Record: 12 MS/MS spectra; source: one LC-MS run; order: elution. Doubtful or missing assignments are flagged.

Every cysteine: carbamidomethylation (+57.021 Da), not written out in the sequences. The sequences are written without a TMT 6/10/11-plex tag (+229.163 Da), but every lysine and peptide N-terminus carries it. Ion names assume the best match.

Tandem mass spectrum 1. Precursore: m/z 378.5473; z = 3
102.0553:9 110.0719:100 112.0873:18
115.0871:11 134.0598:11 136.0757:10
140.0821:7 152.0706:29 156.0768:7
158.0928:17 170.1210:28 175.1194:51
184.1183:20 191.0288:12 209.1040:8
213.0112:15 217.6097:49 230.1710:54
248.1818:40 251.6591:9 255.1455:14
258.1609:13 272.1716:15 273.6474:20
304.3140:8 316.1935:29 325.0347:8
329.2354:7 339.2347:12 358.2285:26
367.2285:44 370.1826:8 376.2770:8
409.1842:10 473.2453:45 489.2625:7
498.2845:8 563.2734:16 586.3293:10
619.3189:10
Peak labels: nothing assigned
Assignment: unknown

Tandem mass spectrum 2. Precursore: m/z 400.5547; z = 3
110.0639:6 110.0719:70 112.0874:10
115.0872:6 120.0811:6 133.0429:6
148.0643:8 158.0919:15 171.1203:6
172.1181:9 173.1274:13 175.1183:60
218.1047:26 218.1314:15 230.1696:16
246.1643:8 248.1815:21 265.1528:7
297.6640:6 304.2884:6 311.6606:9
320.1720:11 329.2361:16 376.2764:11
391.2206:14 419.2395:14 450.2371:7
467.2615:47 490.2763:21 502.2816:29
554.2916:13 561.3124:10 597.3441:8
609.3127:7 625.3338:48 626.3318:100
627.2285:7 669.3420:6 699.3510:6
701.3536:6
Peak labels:
175.1183: y1
419.2395: y3
490.2763: y4
561.3124: y5
502.2816: b3
320.1720: b4 2+
158.0919: y1-NH3
311.6606: b4-NH3 2+
110.0719: imm H
112.0874: imm R-NH3
120.0811: imm F
230.1696: whole tag
Assignment: ASNHAAPFR
ID confidence: more likely than not

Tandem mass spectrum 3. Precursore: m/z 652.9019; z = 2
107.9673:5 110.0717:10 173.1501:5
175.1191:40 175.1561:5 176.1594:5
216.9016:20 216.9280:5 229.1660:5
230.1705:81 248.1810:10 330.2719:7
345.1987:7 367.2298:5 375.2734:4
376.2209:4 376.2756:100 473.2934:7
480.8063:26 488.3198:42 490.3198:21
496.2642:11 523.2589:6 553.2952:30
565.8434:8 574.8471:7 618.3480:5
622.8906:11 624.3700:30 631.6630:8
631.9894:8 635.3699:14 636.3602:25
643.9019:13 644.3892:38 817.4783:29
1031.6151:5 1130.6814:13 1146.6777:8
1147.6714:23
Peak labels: nothing assigned
Assignment: no peptide assigned

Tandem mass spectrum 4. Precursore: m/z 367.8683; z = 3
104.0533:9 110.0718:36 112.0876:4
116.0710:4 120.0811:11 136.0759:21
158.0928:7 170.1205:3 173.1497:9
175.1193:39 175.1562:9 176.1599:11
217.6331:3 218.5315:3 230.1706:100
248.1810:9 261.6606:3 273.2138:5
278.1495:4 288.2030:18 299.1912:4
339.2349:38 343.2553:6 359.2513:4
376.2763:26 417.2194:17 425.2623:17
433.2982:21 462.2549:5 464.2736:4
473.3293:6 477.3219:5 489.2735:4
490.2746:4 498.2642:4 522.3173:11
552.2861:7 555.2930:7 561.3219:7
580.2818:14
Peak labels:
175.1193: y1
288.2030: y2
425.2623: y3
158.0928: y1-NH3
464.2736: y4-H2O
110.0718: imm H
112.0876: imm R-NH3
230.1706: whole tag
Assignment: SSSEGHLR
ID confidence: about even

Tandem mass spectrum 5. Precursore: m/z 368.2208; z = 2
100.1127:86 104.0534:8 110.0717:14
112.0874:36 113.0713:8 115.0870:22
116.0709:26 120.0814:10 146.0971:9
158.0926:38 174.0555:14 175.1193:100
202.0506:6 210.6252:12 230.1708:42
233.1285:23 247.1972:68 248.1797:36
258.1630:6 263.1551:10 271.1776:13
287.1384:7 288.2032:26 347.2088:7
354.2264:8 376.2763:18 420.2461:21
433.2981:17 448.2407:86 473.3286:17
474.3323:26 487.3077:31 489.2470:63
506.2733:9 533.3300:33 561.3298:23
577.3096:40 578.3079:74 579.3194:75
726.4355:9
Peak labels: nothing assigned
Assignment: no reliable match

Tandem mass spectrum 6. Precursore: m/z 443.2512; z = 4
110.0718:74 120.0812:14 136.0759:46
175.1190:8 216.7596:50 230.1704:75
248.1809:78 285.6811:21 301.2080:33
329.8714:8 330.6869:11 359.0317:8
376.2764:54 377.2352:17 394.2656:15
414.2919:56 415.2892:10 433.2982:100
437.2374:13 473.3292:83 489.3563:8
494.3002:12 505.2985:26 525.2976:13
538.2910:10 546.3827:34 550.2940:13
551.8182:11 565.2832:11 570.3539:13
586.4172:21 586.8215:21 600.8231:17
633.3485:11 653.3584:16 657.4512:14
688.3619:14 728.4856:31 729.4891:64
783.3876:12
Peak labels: nothing assigned
Assignment: no peptide assigned

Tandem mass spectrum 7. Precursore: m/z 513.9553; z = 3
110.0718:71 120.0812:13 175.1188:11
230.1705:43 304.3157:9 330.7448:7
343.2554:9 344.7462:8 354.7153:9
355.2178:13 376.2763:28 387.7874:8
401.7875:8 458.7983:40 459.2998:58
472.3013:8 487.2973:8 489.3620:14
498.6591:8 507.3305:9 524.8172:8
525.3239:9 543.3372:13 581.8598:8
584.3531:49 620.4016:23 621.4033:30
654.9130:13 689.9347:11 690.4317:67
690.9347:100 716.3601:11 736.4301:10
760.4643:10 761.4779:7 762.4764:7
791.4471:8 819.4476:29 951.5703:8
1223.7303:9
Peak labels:
175.1188: y1
487.2973: y4
584.3531: y5
343.2554: b1
472.3013: b2
543.3372: b3
819.4476: b5
525.3239: b3-H2O
791.4471: a5
110.0718: imm H
120.0812: imm F
230.1705: whole tag
Assignment: LEAFEHPNVVR
ID confidence: highly likely

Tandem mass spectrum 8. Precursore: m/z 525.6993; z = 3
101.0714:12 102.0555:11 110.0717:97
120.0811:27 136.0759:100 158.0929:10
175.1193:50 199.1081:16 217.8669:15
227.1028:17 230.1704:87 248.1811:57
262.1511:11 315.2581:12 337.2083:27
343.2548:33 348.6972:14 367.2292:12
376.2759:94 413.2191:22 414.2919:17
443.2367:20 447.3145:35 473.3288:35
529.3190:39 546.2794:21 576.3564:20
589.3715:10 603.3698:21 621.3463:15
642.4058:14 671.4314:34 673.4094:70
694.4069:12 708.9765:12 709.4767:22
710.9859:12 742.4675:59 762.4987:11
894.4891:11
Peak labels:
376.2759: y1
762.4987: y5
230.1704: whole tag
Assignment: KIITVSVK
ID confidence: less likely
Also possible: IKVFRPK - less likely
More than one sequence is compatible with the scan.

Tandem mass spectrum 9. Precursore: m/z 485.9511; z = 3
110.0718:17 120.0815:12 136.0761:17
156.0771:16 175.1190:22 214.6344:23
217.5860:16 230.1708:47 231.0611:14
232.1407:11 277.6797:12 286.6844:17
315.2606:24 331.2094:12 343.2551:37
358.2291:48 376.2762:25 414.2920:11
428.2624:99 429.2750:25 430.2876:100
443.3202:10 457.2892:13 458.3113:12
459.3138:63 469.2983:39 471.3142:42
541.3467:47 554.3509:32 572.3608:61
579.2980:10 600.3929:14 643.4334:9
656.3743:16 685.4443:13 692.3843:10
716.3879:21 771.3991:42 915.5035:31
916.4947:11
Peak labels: nothing assigned
Assignment: no reliable match

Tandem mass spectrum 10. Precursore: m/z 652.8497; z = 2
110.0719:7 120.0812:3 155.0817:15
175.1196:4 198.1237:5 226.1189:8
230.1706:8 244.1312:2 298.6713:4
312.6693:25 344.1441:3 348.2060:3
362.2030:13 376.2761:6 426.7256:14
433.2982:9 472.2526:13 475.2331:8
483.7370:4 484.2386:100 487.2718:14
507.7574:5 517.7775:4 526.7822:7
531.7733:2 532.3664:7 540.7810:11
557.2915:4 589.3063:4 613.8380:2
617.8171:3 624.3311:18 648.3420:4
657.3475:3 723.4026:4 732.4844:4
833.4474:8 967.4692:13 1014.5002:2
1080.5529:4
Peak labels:
175.1196: y1
472.2526: y4
833.4474: b5
230.1706: whole tag
Assignment: MLMLDPAER
ID confidence: less likely

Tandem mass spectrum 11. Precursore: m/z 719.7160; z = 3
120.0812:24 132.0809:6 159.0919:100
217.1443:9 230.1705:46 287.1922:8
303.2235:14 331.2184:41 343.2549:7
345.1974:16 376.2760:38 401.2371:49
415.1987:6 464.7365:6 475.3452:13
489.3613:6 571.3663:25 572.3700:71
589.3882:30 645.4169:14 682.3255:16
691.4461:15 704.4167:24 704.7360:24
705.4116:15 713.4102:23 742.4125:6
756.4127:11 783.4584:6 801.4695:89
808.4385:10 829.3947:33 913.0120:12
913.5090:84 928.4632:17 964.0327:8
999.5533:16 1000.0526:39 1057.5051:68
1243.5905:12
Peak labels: nothing assigned
Assignment: unidentified

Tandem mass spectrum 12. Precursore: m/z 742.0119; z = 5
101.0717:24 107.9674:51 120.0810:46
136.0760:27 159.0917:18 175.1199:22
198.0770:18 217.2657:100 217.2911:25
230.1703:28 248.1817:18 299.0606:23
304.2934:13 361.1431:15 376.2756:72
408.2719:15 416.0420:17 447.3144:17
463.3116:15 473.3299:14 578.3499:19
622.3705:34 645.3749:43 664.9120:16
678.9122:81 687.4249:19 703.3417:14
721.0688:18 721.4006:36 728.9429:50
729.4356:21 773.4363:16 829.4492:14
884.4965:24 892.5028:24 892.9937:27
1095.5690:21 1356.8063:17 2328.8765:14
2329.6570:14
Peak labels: nothing assigned
Assignment: unknown

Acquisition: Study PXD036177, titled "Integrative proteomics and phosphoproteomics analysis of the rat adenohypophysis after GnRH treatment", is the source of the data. Sample source (organism): Rattus norvegicus. Experimental condition: material: adenohypophysis; multiplexed conditions: negative control and GnRH (gonadorelin) treated. The peptides come from proteins digested with trypsin. The fragmentation method was HCD, and the measurements were made on Q Exactive HF.